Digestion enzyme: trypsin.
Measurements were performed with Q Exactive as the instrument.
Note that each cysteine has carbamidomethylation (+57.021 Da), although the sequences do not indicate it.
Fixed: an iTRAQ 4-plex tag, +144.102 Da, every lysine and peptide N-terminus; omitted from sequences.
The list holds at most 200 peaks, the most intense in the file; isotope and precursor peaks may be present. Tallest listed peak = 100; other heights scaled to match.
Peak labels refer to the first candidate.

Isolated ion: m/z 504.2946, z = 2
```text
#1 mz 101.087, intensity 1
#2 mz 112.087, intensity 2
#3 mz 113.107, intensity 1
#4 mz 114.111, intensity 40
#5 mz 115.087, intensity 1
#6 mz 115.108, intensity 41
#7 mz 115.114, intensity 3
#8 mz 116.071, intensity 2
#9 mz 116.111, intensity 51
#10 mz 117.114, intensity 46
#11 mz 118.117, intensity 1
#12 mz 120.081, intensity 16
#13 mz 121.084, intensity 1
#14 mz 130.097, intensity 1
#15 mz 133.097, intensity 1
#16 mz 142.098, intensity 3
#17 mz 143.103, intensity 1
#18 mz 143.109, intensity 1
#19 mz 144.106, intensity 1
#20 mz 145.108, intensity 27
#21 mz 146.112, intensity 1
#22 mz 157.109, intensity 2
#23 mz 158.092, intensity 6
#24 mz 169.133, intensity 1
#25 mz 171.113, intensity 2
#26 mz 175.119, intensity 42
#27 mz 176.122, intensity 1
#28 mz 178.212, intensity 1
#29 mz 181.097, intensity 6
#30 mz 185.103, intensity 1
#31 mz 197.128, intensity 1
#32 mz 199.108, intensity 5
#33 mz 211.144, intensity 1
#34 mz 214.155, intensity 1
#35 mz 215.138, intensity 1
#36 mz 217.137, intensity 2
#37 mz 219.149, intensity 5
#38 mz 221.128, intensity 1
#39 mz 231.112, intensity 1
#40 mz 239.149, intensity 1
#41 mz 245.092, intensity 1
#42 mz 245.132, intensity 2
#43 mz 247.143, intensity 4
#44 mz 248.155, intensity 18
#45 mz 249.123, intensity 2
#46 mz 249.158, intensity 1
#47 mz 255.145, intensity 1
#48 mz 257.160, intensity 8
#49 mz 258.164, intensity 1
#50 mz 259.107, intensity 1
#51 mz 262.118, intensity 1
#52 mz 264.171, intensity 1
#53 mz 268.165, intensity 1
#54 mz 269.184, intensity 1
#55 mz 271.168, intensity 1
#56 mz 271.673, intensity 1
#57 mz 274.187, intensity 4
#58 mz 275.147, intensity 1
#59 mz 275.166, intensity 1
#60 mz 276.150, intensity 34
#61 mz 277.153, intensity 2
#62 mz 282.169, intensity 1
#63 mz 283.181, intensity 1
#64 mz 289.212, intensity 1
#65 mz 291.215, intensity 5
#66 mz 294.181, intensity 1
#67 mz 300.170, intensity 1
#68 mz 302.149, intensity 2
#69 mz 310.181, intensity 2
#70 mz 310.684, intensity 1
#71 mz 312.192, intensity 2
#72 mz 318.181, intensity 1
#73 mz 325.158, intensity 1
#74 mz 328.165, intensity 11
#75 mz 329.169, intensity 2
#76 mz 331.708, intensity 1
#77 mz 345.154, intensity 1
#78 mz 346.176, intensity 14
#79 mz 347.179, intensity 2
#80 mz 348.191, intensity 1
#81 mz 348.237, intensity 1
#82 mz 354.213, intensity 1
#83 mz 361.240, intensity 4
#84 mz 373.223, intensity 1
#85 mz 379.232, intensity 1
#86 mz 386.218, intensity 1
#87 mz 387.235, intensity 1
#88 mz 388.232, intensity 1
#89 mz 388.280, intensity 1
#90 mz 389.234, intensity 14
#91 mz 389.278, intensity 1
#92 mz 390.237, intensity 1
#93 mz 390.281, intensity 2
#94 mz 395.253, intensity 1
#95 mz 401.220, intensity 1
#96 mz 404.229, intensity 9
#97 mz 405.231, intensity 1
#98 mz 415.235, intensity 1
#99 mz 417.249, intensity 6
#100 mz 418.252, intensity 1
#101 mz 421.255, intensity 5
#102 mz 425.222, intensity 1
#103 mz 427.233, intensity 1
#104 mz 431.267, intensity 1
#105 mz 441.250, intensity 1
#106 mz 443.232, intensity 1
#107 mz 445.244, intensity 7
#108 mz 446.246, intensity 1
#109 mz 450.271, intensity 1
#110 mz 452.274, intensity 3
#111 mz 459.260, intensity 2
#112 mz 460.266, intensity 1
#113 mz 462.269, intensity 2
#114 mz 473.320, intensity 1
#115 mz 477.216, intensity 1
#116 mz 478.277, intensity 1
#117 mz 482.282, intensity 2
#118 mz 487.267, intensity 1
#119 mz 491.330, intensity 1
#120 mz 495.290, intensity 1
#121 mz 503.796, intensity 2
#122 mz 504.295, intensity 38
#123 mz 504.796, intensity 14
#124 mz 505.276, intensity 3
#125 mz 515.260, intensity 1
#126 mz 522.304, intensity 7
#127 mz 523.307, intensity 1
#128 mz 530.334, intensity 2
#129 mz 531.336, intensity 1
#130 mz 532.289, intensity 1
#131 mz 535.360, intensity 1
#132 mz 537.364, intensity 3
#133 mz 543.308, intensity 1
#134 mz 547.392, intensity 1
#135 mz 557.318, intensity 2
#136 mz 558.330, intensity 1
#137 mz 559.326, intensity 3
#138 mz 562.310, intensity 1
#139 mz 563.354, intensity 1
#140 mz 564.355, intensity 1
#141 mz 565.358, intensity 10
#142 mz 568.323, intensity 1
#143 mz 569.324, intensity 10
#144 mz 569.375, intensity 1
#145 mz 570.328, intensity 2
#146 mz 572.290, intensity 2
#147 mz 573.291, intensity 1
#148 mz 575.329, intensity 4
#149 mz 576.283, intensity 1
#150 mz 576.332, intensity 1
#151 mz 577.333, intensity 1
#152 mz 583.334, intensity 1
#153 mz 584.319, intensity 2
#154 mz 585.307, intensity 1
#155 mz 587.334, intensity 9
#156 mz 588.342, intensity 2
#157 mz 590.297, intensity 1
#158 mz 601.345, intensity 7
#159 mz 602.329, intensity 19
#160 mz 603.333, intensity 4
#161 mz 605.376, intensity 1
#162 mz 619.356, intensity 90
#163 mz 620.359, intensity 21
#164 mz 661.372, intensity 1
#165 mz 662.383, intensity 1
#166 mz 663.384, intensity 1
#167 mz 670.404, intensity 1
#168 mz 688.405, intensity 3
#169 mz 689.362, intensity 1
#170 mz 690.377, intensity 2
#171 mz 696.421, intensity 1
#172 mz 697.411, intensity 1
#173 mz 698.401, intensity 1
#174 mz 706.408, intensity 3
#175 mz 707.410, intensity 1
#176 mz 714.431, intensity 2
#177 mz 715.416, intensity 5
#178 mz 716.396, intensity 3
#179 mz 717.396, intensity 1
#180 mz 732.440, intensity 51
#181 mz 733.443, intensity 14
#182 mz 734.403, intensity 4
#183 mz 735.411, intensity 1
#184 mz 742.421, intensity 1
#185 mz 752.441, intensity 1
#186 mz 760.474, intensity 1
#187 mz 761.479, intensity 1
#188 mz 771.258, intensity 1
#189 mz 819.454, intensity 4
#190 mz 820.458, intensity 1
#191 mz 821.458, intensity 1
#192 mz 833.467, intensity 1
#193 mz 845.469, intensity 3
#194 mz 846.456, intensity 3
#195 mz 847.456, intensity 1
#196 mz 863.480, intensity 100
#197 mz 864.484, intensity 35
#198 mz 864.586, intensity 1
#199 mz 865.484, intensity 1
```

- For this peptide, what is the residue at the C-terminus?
  R, arginine.

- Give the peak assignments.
  175.119 = y(1), 274.187 = y(2), 421.255 = y(3), 522.304 = y(4), 619.356 = y(5), 310.181 = y(5)^2, 732.440 = y(6), 276.150 = b(1), 389.234 = b(2), 587.334 = b(4), 734.403 = b(5), 833.467 = b(6), 157.109 = y(1)-H2O, 158.092 = y(1)-NH3, 257.160 = y(2)-NH3, 404.229 = y(3)-NH3, 601.345 = y(5)-H2O, 602.329 = y(5)-NH3, 714.431 = y(6)-H2O, 715.416 = y(6)-NH3, 569.324 = b(4)-H2O, 716.396 = b(5)-H2O, 248.155 = a(1), 361.240 = a(2), 706.408 = a(5), 495.290 = p-H2O^2, 504.295 = p^2, 171.113 = PT-CO internal, 181.097 = PT-H2O internal, 199.108 = PT internal, 211.144 = LP internal, 219.149 = FV-CO internal, 221.128 = TF-CO internal, 231.112 = TF-H2O internal, 247.143 = FV internal, 249.123 = TF internal, 294.181 = LPT-H2O internal, 312.192 = LPT internal, 328.165 = PTF-H2O internal, 346.176 = PTF internal, 348.191 = TFV internal, 445.244 = PTFV internal, 459.260 = LPTF internal, 112.087 = R-NH3 immonium, 120.081 = F immonium, 145.108 = whole tag, 114.111 = reporter, 115.108 = reporter, 115.114 = reporter, 116.111 = reporter, 117.114 = reporter, 118.117 = reporter+i, 121.084 = F immonium+i, 146.112 = whole tag+i, 176.122 = y(1)+i, 249.158 = a(1)+i, 258.164 = y(2)-NH3+i, 277.153 = b(1)+i, 310.684 = y(5)^2+i, 329.169 = PTF-H2O internal+i, 347.179 = PTF internal+i, 390.237 = b(2)+i, 405.231 = y(3)-NH3+i, 446.246 = PTFV internal+i, 460.266 = LPTF internal+i, 504.796 = p^2+i, 523.307 = y(4)+i, 570.328 = b(4)-H2O+i, 588.342 = b(4)+i, 603.333 = y(5)-NH3+i, 620.359 = y(5)+i, 707.410 = a(5)+i, 717.396 = b(5)-H2O+i, 733.443 = y(6)+i, 735.411 = b(5)+i

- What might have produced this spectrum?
  MLPTFVR
Confidence in the match: 0.99
Close rivals: none